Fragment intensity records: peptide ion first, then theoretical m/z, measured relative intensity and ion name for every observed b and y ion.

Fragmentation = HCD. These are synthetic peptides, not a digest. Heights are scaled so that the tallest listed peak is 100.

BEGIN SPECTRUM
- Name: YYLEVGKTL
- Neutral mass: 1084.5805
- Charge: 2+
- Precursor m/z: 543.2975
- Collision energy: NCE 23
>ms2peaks
132.102/16 = y1,233.150/12 = y2,327.134/81 = b2,380.234/7 = y7(2+),418.266/22 = y4,440.218/15 = b3
461.766/5 = y8(2+),517.334/28 = y5,569.261/15 = b4,646.377/43 = y6,668.329/9 = b5,759.461/100 = y7
853.445/5 = b7,922.524/12 = y8,954.493/11 = b8
END SPECTRUM

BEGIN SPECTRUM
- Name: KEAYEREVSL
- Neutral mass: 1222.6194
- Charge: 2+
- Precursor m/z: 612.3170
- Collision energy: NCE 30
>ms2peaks
132.102/10 = y1,219.134/38 = y2,258.145/16 = b2,318.202/1 = y3,329.182/12 = b3,453.719/15 = b7(2+)
492.245/4 = b4,503.254/50 = b8(2+),546.770/38 = b9(2+),621.288/3 = b5,732.389/16 = y6,777.389/1 = b6
895.452/28 = y7,906.432/4 = b7,966.489/100 = y8,1005.500/10 = b8,1092.532/1 = b9,1095.532/82 = y9
END SPECTRUM

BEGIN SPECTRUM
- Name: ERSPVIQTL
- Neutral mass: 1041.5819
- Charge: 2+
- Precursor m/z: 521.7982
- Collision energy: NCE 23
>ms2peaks
132.102/12 = y1,233.150/70 = y2,286.151/2 = b2,341.698/7 = b6(2+),361.208/16 = y3,373.183/2 = b3
405.727/27 = b7(2+),456.251/41 = b8(2+),457.277/1 = y8(2+),474.292/4 = y4,569.304/41 = b5,682.388/76 = b6
757.445/1 = y7,810.447/100 = b7,911.495/15 = b8
END SPECTRUM

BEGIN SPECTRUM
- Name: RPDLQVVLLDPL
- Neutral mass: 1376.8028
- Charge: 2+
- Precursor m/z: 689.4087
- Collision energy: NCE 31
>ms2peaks
229.155/100 = y2,254.161/2 = b2,344.182/17 = y3,355.203/5 = b6(2+),369.188/3 = b3,404.737/8 = b7(2+)
461.279/5 = b8(2+),517.821/1 = b9(2+),610.331/3 = b5,709.399/12 = b6,808.468/20 = b7,921.552/15 = b8
1034.636/17 = b9,1149.663/67 = b10
END SPECTRUM

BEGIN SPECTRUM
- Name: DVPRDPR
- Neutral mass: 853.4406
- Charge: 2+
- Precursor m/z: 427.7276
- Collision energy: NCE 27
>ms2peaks
175.119/4 = y1,272.172/100 = y2,468.257/12 = b4,583.283/83 = b5
END SPECTRUM

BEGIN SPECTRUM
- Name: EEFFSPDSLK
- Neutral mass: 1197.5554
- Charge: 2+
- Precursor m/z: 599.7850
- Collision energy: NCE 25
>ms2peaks
147.113/3 = y1,259.092/34 = b2,260.197/2 = y2,347.229/5 = y3,397.208/4 = y7(2+),406.161/8 = b3
462.256/2 = y4,470.742/13 = y8(2+),559.309/60 = y5,646.341/100 = y6,793.409/53 = y7,940.477/45 = y8
END SPECTRUM